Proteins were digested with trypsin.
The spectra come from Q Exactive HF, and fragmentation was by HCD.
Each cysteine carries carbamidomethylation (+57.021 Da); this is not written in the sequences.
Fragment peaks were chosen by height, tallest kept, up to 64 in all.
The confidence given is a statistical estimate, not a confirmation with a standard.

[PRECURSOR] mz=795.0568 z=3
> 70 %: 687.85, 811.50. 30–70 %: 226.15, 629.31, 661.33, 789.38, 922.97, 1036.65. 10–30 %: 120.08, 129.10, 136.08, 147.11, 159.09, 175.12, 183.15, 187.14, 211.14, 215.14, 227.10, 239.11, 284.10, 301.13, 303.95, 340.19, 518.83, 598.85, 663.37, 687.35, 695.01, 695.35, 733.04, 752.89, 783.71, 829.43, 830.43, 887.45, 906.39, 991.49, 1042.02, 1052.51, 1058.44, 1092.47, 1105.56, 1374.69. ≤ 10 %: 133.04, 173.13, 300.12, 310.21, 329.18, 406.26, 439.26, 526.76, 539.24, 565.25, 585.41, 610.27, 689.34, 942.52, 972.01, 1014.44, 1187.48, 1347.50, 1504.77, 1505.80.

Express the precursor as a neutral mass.
2382.149 Da. Working: subtract the proton mass 1.00728 from the m/z, then multiply by 3.

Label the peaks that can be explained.
y1 = 175.12, y5 = 585.41, y7 = 811.50, y7^2 = 406.26, y9 = 1036.65, y9^2 = 518.83, y10^2 = 598.85, y11^2 = 663.37, y15^2 = 887.45, y16^2 = 922.97, y17^2 = 991.49, y17^3 = 661.33, y18^2 = 1042.02, y18^3 = 695.01, b2 = 301.13, b4 = 539.24, b5 = 610.27, b9 = 1058.44, b10 = 1187.48, b11 = 1347.50, b2-NH3 = 284.10, prec-NH3^3 = 789.38, int. PK = 226.15, int. PE = 227.10, int. TH = 239.11, int. PEL = 340.19, imm. F = 120.08, imm. C(cam) = 133.04, imm. W = 159.09, y18^3 13C = 695.35

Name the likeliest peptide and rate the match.
#1 WNTHADFADECPKPELLAIR, probability 0.99